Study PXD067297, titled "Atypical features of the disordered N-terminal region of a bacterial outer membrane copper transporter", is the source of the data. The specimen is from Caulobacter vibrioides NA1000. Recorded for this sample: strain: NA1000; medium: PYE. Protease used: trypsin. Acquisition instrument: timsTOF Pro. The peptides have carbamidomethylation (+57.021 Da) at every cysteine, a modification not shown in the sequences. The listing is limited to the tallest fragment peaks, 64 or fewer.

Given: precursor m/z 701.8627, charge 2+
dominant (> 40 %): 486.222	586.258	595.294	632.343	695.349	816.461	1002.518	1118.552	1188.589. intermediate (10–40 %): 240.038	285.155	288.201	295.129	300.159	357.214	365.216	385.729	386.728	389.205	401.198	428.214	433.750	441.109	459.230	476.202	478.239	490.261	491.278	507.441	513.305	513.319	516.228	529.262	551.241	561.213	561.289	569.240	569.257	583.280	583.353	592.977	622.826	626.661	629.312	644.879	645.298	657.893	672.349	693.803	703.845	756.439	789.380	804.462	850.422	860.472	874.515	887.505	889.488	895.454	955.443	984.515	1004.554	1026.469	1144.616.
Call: TLADN(+0.98)AIAAASDLR
Certainty: 0.99
Competing matches: none in contention
Matched intensity: 33%
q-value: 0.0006
Organism: Caulobacter vibrioides
Neutral mass: 1401.711 Da
Order taken from the database: T1-L2, A3-D4, I7-A8, S11-D12, L13-R14
Peak identities: 288.201 is y2 | 401.198 is b4 | 490.261 is y4 | 516.228 is b5 | 561.289 is y5 | 569.257 is b6-H2O | 632.343 is y6 | 816.461 is y8 | 887.505 is y9 | 895.454 is b10-H2O | 984.515 is y10-H2O | 1002.518 is y10 | 1188.589 is y12